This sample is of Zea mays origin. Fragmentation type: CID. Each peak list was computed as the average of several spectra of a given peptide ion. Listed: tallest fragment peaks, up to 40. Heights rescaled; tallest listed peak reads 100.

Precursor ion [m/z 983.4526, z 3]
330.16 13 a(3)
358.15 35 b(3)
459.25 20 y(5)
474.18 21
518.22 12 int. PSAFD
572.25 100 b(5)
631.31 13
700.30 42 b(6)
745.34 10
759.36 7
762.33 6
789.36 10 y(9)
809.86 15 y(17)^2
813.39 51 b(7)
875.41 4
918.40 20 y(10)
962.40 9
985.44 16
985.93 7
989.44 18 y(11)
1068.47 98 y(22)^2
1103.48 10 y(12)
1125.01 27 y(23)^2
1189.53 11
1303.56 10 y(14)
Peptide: (+42.01)-SDLDVQLPSAFDPFAEANAEDSGAGPGTK - very likely
PTMs: acetylation on the N-terminus; Bond coverage: 11 of 28; Residues whose order the peaks leave open: S1-L3, D4-V5, P8-D12, P13-A15, E16-A17, D21-A24, G25-K29